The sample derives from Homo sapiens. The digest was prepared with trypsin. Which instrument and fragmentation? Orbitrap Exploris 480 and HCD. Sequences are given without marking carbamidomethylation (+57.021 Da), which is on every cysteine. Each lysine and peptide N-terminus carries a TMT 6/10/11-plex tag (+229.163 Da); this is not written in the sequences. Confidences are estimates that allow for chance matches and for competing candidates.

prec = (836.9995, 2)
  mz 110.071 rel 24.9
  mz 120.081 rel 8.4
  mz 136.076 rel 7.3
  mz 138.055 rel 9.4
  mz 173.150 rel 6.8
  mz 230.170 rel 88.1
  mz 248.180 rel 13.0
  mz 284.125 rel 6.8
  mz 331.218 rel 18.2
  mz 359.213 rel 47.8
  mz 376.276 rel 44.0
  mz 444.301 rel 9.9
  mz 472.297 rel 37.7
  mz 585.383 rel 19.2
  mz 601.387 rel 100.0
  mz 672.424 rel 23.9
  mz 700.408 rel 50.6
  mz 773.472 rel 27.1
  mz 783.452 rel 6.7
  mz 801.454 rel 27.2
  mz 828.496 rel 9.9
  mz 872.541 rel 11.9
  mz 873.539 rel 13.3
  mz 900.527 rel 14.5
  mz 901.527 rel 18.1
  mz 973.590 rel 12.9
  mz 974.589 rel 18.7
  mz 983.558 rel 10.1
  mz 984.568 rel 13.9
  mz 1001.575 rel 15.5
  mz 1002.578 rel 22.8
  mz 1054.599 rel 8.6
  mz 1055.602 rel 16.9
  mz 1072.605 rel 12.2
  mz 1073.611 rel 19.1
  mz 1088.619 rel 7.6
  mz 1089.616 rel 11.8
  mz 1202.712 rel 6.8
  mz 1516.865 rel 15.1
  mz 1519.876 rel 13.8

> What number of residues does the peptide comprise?
11 residues in total.

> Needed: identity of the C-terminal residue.
K = lysine.

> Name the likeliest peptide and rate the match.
{"ELLDTVTAPQK": 0.99}

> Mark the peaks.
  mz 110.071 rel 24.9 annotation unassigned
  mz 120.081 rel 8.4 annotation unassigned
  mz 136.076 rel 7.3 annotation unassigned
  mz 138.055 rel 9.4 annotation unassigned
  mz 173.150 rel 6.8 annotation unassigned
  mz 230.170 rel 88.1 annotation whole tag
  mz 248.180 rel 13.0 annotation unassigned
  mz 284.125 rel 6.8 annotation unassigned
  mz 331.218 rel 18.2 annotation a(1)
  mz 359.213 rel 47.8 annotation b(1)
  mz 376.276 rel 44.0 annotation y(1)
  mz 444.301 rel 9.9 annotation a(2)
  mz 472.297 rel 37.7 annotation b(2)
  mz 585.383 rel 19.2 annotation b(3)
  mz 601.387 rel 100.0 annotation y(3)
  mz 672.424 rel 23.9 annotation y(4)
  mz 700.408 rel 50.6 annotation b(4)
  mz 773.472 rel 27.1 annotation y(5)
  mz 783.452 rel 6.7 annotation b(5)-H2O
  mz 801.454 rel 27.2 annotation b(5)
  mz 828.496 rel 9.9 annotation unassigned
  mz 872.541 rel 11.9 annotation y(6)
  mz 873.539 rel 13.3 annotation unassigned
  mz 900.527 rel 14.5 annotation b(6)
  mz 901.527 rel 18.1 annotation unassigned
  mz 973.590 rel 12.9 annotation y(7)
  mz 974.589 rel 18.7 annotation unassigned
  mz 983.558 rel 10.1 annotation b(7)-H2O
  mz 984.568 rel 13.9 annotation unassigned
  mz 1001.575 rel 15.5 annotation b(7)
  mz 1002.578 rel 22.8 annotation unassigned
  mz 1054.599 rel 8.6 annotation b(8)-H2O
  mz 1055.602 rel 16.9 annotation unassigned
  mz 1072.605 rel 12.2 annotation b(8)
  mz 1073.611 rel 19.1 annotation unassigned
  mz 1088.619 rel 7.6 annotation y(8)
  mz 1089.616 rel 11.8 annotation unassigned
  mz 1202.712 rel 6.8 annotation unassigned
  mz 1516.865 rel 15.1 annotation unassigned
  mz 1519.876 rel 13.8 annotation unassigned

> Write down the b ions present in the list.
b1, b2, b3, b4, b5, b6, b7 and b8.

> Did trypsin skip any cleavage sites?
No site was missed.